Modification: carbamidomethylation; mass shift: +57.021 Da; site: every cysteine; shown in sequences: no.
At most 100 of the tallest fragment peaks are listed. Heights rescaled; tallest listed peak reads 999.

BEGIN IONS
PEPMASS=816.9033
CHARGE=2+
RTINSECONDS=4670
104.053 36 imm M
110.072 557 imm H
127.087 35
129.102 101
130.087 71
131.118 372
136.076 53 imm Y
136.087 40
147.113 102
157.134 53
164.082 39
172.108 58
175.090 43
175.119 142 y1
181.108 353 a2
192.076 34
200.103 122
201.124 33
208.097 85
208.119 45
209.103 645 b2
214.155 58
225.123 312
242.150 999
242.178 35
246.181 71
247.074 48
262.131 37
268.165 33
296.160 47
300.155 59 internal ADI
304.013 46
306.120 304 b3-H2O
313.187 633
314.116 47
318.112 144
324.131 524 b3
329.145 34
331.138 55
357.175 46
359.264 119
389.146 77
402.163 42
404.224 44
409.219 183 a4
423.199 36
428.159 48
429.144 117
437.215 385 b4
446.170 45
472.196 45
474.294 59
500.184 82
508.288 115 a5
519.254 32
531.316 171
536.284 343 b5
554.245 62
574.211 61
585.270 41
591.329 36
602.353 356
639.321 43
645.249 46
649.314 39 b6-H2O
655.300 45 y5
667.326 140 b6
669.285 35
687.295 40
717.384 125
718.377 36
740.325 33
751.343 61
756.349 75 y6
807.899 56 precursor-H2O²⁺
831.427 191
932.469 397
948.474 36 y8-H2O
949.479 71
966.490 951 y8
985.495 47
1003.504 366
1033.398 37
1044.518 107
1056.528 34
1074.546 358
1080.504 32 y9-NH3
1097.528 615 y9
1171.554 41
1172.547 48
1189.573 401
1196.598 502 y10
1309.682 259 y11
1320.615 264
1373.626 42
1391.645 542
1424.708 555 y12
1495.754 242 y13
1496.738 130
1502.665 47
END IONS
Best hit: HADIVMPITTSYER (confidence 99%)
Mods: none | Elemental formula: C71H113N19O23S | Calculated mass: 1631.7977 Da | Error: -3.5 ppm | Share of listed intensity explained: 45% | Bonds covered: 9 of 13 | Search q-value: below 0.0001 | Protein match: Biotin sulfoxide reductase (bisC, A0AAI8MPH3) | Organism: Helicobacter cinaedi | Measured neutral mass: 1631.792 Da | Residues whose order the peaks leave open: P7-I8, T10-E13

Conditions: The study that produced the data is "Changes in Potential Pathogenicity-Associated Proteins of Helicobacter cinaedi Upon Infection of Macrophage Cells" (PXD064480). Material from Helicobacter cinaedi CCUG 18818 = ATCC BAA-847 was analysed. Cleavage enzyme: trypsin. Analysis was carried out on Q Exactive HF.